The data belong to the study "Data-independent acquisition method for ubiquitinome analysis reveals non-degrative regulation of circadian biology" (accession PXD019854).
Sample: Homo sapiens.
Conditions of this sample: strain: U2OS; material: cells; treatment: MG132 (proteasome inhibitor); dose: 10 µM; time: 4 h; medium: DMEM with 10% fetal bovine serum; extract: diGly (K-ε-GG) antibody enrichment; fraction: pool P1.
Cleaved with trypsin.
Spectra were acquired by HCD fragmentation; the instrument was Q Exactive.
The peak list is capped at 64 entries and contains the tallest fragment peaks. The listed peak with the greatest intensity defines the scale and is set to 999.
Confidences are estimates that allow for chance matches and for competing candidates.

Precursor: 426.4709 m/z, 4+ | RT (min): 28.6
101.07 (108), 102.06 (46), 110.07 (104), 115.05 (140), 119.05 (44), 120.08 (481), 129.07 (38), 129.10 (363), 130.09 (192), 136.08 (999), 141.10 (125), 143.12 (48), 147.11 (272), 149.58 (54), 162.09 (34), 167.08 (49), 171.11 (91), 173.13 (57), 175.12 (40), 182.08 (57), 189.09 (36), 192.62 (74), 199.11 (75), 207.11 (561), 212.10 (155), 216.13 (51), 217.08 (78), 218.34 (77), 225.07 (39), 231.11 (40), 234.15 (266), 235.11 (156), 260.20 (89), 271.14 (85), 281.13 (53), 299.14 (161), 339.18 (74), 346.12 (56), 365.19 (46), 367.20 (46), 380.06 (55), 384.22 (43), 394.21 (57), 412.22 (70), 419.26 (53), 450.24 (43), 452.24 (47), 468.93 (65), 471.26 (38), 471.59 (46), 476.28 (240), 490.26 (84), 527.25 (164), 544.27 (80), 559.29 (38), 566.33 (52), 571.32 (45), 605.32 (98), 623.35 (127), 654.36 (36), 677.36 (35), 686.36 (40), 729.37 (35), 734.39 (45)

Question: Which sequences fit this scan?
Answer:
1. YAPTEK(+114.04)GLHQM(+15.99)GIK [secure, 99%]

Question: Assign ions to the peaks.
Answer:
mz,ion
136.08,Imm-Y
207.11,a2
129.10,y1-18
147.11,y1
130.09,y1-17
235.11,b2
101.07,Imm-Q
110.07,Imm-H
260.20,y2
490.26,y12^3
365.19,y6^2
102.06,Imm-E
571.32,y9^2
450.24,y8^2
686.36,y11^2
654.36,y11-64^2
729.37,y6

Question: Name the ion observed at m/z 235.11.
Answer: That peak, m/z 235.11, is b2: the first 2 residues (YA), charge 1+.

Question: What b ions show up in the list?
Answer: b2.

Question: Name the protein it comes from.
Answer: Filamin-C (FLNC, Q14315), residues 1826 to 1839.

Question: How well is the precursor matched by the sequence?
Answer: m/z calculated: 426.4700. Resulting error: +2.1 ppm.